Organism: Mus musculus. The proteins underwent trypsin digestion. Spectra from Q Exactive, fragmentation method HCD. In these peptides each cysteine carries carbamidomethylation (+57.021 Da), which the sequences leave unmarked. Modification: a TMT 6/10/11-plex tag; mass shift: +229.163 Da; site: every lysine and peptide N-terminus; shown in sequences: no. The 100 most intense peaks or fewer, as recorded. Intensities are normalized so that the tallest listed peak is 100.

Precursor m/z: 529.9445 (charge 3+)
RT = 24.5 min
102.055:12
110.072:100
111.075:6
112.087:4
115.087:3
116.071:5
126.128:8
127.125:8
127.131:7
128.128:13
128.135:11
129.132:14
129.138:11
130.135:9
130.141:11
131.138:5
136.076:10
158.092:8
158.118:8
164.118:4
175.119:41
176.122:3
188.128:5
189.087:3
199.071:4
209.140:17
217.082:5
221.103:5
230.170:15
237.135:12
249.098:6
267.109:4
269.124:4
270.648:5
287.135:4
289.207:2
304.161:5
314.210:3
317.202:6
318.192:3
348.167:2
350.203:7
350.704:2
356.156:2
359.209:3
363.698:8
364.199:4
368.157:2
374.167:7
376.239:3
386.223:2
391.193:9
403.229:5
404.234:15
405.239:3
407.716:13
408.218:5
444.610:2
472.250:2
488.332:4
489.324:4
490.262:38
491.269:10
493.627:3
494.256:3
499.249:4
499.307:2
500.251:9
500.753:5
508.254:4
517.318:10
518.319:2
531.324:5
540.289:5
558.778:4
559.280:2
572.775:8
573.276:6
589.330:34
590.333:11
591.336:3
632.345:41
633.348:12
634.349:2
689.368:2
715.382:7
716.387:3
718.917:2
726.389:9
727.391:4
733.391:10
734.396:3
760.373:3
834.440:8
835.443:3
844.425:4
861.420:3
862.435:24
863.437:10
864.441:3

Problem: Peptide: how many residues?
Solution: 12 residues long.

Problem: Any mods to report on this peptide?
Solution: None.

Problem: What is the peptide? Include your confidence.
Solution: SSIDTEHVVSER (99%)

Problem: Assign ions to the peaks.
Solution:
immonium H	110.072
b4	632.345
y1	175.119
y4	490.262
y5	589.330
b6	862.435
HV-CO internal	209.140
b2	404.234
whole tag	230.170
tag reporter	129.132
tag reporter	128.128
immonium E	102.055
HV internal	237.135
b4+i	633.348
tag reporter	130.141
y5+i	590.333
tag reporter	128.135
tag reporter	129.138
b3	517.318
b6+i	863.437
b5	733.391
y4+i	491.269
y6	726.389
tag reporter	130.135
b7²⁺	500.251
y3	391.193
a6	834.440
y1-NH3	158.092
tag reporter	127.125
tag reporter	126.128
y6²⁺	363.698
y3-NH3	374.167
tag reporter	127.131
b5-H2O	715.382
immonium H+i	111.075
EH-H2O internal	249.098
b1	317.202
b7²⁺+i	500.753
DT internal	217.082
tag reporter	131.138
y2	304.161
a3	489.324
DT-H2O internal	199.071
y6+i	727.391
EH internal	267.109
y2-NH3	287.135
y6²⁺+i	364.199
b6-H2O	844.425
immonium R-NH3	112.087
a6+i	835.443
DT-CO internal	189.087
b5+i	734.396
a2	376.239
b6+2i	864.441
y5+2i	591.336
b5-H2O+i	716.387
b2+i	405.239
y1+i	176.122
y4-H2O	472.250
TEH internal	368.157
b4+2i	634.349
b3-H2O	499.307
b3+i	518.319
a1	289.207
b2-H2O	386.223

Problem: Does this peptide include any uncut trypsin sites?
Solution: None were missed.

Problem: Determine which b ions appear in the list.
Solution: b1, b2, b3, b4, b5, b6 and b7.

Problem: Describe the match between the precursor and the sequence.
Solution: The error is +0.9 ppm, given a calculated m/z of 529.9440.

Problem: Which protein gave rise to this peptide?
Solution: A-kinase anchor protein 9 (Akap9, Q70FJ1), residues 1602 to 1613.